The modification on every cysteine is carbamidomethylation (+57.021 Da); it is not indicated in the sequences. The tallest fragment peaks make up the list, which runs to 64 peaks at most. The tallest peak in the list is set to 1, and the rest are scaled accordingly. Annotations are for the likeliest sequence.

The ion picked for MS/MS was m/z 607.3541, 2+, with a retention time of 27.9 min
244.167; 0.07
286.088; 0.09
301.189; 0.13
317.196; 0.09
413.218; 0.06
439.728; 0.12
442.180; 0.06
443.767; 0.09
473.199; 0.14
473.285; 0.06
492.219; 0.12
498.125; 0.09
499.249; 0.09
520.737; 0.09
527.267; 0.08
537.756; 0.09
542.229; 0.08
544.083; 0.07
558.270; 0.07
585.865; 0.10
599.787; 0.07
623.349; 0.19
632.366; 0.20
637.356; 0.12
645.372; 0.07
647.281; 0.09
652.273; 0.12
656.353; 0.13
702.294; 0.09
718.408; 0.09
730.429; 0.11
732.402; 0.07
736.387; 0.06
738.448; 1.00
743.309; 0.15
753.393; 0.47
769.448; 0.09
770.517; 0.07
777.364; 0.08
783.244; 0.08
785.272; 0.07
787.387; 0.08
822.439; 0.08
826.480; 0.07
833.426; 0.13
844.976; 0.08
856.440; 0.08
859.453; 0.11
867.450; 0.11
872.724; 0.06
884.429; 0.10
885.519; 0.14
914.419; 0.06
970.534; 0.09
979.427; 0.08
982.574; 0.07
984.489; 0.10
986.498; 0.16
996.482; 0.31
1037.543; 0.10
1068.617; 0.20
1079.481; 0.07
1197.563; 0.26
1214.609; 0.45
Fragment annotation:
y(2): 244.17
y(3): 301.19
y(7): 738.45
y(8): 885.52
b(10): 970.53
Candidates, best first:
1. VASAFPQLVGPK: 0.90
Molecular formula: C57H92N14O15
Calculated mass: 1212.6867 Da
Precursor error: +5.8 ppm
Intensity explained: 18%
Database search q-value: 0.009

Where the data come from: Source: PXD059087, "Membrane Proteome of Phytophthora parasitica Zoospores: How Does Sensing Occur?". Source organism: Phytophthora nicotianae. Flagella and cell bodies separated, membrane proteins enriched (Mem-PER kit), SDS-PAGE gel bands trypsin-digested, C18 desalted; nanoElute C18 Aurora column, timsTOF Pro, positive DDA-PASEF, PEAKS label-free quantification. The sample: material: zoospore flagella membrane fraction; time: zoospore stage; medium: V8 liquid medium, then 2% water agar for 7 days, zoospores released in water; extract: membrane-enriched (Mem-PER), SDS-PAGE gel band in-gel tryptic digest. Digested with trypsin. These spectra were measured on timsTOF Pro.